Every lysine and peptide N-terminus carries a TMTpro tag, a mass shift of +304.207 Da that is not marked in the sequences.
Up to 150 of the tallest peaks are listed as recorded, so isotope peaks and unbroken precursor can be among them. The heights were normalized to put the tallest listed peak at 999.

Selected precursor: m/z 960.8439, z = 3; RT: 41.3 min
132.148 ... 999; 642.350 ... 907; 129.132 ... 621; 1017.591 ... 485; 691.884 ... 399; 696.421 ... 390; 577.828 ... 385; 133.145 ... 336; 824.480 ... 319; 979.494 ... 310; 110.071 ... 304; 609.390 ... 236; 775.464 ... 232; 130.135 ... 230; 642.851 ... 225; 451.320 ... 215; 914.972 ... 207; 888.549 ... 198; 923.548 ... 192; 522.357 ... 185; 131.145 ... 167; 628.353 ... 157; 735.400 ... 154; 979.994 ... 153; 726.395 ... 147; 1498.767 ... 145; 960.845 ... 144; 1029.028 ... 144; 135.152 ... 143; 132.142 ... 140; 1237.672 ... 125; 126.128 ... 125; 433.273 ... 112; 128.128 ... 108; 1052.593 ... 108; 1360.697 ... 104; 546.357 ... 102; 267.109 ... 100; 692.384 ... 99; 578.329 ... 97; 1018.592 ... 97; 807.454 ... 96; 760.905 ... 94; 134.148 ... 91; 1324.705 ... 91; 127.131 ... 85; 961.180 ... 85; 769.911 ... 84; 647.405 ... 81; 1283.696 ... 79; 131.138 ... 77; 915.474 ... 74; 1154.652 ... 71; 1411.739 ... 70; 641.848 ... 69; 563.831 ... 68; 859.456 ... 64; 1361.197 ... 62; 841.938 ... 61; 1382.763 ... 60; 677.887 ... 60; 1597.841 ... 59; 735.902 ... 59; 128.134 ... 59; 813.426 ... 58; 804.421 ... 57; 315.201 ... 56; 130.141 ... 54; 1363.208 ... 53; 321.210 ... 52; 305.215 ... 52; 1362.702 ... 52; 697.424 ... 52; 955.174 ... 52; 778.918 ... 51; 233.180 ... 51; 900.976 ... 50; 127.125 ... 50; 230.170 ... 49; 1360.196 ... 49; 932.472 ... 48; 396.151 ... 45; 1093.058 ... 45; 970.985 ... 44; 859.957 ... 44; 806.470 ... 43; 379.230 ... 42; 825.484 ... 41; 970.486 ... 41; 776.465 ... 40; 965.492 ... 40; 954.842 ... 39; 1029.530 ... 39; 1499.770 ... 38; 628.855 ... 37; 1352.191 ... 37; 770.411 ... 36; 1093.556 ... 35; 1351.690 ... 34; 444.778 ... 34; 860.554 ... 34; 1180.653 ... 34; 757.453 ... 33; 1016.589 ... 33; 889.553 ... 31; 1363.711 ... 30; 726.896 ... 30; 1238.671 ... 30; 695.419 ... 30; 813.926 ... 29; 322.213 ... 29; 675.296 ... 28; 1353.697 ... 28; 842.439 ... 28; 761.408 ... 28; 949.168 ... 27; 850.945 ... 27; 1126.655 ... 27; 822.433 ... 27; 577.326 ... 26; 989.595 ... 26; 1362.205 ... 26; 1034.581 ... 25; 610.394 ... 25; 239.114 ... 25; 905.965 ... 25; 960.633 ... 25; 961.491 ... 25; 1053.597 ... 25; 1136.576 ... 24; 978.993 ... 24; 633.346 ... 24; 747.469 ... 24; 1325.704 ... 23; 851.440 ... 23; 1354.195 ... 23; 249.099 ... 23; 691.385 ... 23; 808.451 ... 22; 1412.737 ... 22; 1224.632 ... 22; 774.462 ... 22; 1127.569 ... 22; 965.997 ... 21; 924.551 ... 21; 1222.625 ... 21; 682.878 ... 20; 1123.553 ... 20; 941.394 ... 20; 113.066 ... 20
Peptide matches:
- QITQIEHEVSSSGQEVQSSAK (99%)
Modified residues: only the fixed ones
Calculated monoisotopic mass: 2879.5122 Da
Precursor error: -0.8 ppm
Bonds covered: 20 of 20
Precursor neutral mass: 2879.510 Da
Cleavage: one end was not made by the enzyme
Order taken from the database: none
Ions assigned:
| m/z | ion |
|---|---|
| 110.071 | imm. H |
| 126.128 | reporter |
| 127.125 | reporter |
| 127.131 | reporter |
| 128.128 | reporter |
| 128.134 | reporter |
| 129.132 | reporter |
| 130.135 | reporter |
| 130.141 | reporter |
| 131.138 | reporter |
| 131.145 | reporter |
| 132.142 | reporter |
| 132.148 | reporter |
| 133.145 | reporter |
| 134.148 | reporter |
| 135.152 | reporter |
| 239.114 | int EH-28 |
| 249.099 | int EH-18 |
| 267.109 | int EH |
| 305.215 | tag ion |
| 396.151 | int EHE |
| 433.273 | b1 |
| 451.320 | y1 |
| 522.357 | y2 |
| 546.357 | b2 |
| 577.828 | b7(2+) |
| 578.329 | b7(2+) iso1 |
| 609.390 | y3 |
| 610.394 | y3 iso1 |
| 633.346 | b8-18(2+) |
| 642.350 | b8(2+) |
| 642.851 | b8(2+) iso1 |
| 647.405 | b3 |
| 682.878 | b9-18(2+) |
| 691.884 | b9(2+) |
| 692.384 | b9(2+) iso1 |
| 696.421 | y4 |
| 697.424 | y4 iso1 |
| 726.395 | b10-18(2+) |
| 726.896 | b10-18(2+) iso1 |
| 735.400 | b10(2+) |
| 735.902 | b10(2+) iso1 |
| 747.469 | a4 |
| 757.453 | b4-18 |
| 769.911 | b11-18(2+) |
| 770.411 | b11-18(2+) iso1 |
| 775.464 | b4 |
| 776.465 | b4 iso1 |
| 778.918 | b11(2+) |
| 806.470 | y5-18 |
| 807.454 | y5-17 |
| 808.451 | y5-17 iso1 |
| 813.426 | b12-18(2+) |
| 813.926 | b12-18(2+) iso1 |
| 822.433 | b12(2+) |
| 824.480 | y5 |
| 825.484 | y5 iso1 |
| 841.938 | b13-18(2+) |
| 842.439 | b13-18(2+) iso1 |
| 850.945 | b13(2+) |
| 851.440 | b13(2+) iso1 |
| 860.554 | a5 |
| 888.549 | b5 |
| 889.553 | b5 iso1 |
| 905.965 | b14-18(2+) |
| 914.972 | b14(2+) |
| 915.474 | b14(2+) iso1 |
| 923.548 | y6 |
| 924.551 | y6 iso1 |
| 932.472 | y15(2+) |
| 954.842 | p-18(3+) |
| 955.174 | p-18(3+) iso1 |
| 960.845 | p(3+) |
| 961.180 | p(3+) iso1 |
| 970.486 | b15-18(2+) |
| 970.985 | b15-18(2+) iso1 |
| 979.494 | b15(2+) |
| 979.994 | b15(2+) iso1 |
| 989.595 | a6 |
| 1017.591 | b6 |
| 1018.592 | b6 iso1 |
| 1029.028 | b16(2+) |
| 1029.530 | b16(2+) iso1 |
| 1034.581 | y7-18 |
| 1052.593 | y7 |
| 1053.597 | y7 iso1 |
| 1093.058 | b17(2+) |
| 1093.556 | b17(2+) iso1 |
| 1126.655 | a7 |
| 1127.569 | b18-18(2+) |
| 1136.576 | b18(2+) |
| 1154.652 | b7 |
| 1180.653 | y8 |
| 1224.632 | y20(2+) |
| 1237.672 | y9 |
| 1238.671 | y9 iso1 |
| 1283.696 | b8 |
| 1324.705 | y10 |
| 1325.704 | y10 iso1 |
| 1382.763 | b9 |
| 1411.739 | y11 |
| 1412.737 | y11 iso1 |
| 1498.767 | y12 |
| 1499.770 | y12 iso1 |
| 1597.841 | y13 |

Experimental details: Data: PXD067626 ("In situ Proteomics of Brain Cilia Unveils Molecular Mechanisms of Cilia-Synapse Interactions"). Sample: Mus musculus. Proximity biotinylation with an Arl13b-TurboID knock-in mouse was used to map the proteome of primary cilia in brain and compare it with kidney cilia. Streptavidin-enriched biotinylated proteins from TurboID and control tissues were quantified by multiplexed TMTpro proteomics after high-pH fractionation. Streptavidin bead enrichment of biotinylated proteins, on-bead trypsin digestion, TMTpro labelling, pooling, high-pH reversed-phase fractionation (6 or 12 fractions); nanoLC on Accucore C18 with FAIMS on Orbitrap Exploris 480 or Ascend, HCD MS2. The sample: extract: streptavidin-enriched biotinylated proteins; fraction: fraction 3. Enzyme: trypsin. Fragmentation = HCD.